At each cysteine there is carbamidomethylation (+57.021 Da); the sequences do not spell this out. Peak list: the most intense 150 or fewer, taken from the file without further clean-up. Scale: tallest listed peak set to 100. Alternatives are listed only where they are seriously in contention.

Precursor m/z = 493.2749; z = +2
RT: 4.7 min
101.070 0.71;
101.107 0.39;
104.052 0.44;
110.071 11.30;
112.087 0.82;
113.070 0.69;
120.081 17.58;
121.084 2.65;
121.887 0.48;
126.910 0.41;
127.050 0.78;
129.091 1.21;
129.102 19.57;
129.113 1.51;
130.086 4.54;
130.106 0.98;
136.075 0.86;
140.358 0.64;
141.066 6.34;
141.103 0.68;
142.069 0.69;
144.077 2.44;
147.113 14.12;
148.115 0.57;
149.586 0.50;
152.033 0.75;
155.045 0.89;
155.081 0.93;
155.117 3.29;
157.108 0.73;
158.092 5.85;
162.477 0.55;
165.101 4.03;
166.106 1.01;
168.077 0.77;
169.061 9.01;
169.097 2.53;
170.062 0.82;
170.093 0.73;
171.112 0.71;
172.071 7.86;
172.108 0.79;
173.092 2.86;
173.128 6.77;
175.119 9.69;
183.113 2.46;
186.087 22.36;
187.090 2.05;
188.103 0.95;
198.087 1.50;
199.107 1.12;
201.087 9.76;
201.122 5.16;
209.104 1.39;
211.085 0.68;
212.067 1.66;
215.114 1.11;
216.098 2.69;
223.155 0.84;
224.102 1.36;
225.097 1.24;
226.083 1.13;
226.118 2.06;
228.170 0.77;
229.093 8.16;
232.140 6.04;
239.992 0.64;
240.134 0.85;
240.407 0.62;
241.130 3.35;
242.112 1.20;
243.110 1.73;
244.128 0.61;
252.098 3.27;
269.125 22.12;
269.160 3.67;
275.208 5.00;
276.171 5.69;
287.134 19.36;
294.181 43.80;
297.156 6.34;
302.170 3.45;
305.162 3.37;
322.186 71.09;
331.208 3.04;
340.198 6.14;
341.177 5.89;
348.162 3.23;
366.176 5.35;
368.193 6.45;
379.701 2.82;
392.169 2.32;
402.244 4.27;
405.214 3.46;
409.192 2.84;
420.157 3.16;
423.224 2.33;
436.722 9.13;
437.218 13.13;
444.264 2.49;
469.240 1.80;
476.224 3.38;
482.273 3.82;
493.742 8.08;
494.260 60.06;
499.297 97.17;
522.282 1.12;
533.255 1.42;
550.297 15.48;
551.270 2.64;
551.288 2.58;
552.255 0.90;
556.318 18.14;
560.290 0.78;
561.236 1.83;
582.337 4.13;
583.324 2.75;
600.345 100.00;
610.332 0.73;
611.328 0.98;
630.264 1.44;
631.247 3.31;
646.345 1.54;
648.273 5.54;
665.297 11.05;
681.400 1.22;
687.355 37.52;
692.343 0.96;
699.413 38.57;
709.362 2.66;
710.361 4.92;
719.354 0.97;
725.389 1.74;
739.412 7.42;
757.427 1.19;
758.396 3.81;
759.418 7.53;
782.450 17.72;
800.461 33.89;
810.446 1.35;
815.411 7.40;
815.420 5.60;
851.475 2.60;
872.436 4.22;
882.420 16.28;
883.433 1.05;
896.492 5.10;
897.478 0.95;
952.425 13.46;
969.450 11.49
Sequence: ANTVTPAVGR (0.99)
Molecular formula: C41H72N14O14
Monoisotopic mass: 984.5352 Da
Precursor mass error: +0.0 ppm
Bonds covered: 8 of 9
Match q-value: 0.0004
Residues the ladder does not order: A1-N2
Assignments: y6 = 600.345, y5 = 499.297, y7 = 699.413, y8 = 800.461, b2 = 186.087, b3-H2O = 269.125, b3 = 287.134, y8-H2O = 782.450, y1 = 175.119, b2-NH3 = 169.061, int. TV-CO = 173.128, b4-H2O = 368.193, y2 = 232.140, a2 = 158.092, int. TV = 201.122, y9-H2O = 896.492, y4 = 402.244, y6-H2O = 582.337, y5-NH3 = 482.273, int. TVT = 302.170, y3 = 331.208, y6-NH3 = 583.324, int. NT = 216.098, int. PA = 169.097, int. TV-H2O = 183.113, b2 13C = 187.090, b5-H2O = 469.240, imm. R = 129.113, int. NT-H2O = 198.087, y7-H2O = 681.400, int. TP = 199.107, y2-NH3 = 215.114, y9-NH3 = 897.478, int. NT-CO = 188.103, b2-NH3 13C = 170.062, imm. R-NH3 = 112.087, b2-H2O = 168.077, y1-H2O = 157.108, int. AV = 171.112, int. PA-CO = 141.103

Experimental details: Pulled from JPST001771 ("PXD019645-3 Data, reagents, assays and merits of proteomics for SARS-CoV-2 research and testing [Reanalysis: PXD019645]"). Sample details: material: cells. The peptides result from digestion with trypsin. Data were collected on Orbitrap Fusion Lumos.